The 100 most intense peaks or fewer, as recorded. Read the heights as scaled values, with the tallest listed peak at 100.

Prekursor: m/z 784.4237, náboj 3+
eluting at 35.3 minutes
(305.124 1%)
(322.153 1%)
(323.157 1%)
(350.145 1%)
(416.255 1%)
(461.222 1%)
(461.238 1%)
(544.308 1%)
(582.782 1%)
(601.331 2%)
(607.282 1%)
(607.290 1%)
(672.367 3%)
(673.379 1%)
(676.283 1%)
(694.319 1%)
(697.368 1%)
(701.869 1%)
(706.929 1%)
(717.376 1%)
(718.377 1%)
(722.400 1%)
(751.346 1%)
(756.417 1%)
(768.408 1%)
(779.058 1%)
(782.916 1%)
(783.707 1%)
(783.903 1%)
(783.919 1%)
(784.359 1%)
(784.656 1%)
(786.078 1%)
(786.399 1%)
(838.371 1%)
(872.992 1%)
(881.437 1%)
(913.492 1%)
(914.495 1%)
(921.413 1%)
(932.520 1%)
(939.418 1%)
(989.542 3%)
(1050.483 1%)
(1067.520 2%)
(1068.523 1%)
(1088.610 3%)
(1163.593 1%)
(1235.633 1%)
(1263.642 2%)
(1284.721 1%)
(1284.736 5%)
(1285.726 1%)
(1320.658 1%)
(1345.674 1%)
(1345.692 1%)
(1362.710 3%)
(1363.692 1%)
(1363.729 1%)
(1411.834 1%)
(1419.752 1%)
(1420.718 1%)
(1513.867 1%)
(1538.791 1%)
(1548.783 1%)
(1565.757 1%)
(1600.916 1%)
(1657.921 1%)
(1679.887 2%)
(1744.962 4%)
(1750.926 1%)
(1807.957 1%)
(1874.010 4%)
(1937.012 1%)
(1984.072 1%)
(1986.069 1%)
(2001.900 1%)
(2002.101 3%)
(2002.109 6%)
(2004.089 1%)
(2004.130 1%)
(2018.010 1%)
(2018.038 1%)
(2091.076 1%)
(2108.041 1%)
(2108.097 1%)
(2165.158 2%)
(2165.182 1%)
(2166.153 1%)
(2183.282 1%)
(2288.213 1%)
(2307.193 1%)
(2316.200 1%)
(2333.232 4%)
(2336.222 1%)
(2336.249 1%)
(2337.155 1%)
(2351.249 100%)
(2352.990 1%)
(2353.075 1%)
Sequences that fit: {"WYKESGSTKPVVGFIAGQTAPK": 0.99}
Share of listed intensity explained: 77% | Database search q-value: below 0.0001 | Protein's organism: Chryseobacterium nematophagum
Fragment annotation:
* 322.15 = a2
* 416.26 = y4
* 461.22 = b3-17
* 544.31 = y5
* 601.33 = y6
* 607.29 = b4
* 672.37 = y7
* 694.32 = b5
* 751.35 = b6
* 838.37 = b7
* 872.99 = y18^2+
* 921.41 = b8-18
* 932.52 = y9
* 939.42 = b8
* 989.54 = y10
* 1050.48 = b9-17
* 1067.52 = b9
* 1068.52 = b9 13C
* 1088.61 = y11
* 1263.64 = b11
* 1284.74 = y13
* 1345.67 = b12-17
* 1362.71 = b12
* 1513.87 = y15
* 1548.78 = b14-18
* 1600.92 = y16
* 1657.92 = y17
* 1679.89 = b15
* 1744.96 = y18
* 1750.93 = b16
* 1807.96 = b17
* 1874.01 = y19
* 2002.10 = y20
* 2091.08 = b20-17
* 2108.10 = b20
* 2165.16 = y21
* 2166.15 = y21 13C
* 2351.25 = parent

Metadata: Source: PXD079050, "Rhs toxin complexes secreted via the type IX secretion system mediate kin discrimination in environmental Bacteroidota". Sample: Chryseobacterium nematophagum. Conditions of this sample: material: culture supernatant (secreted proteins); genotype: wild type; time: overnight culture; extract: TCA precipitation. Protease used: trypsin. Acquired on timsTOF HT.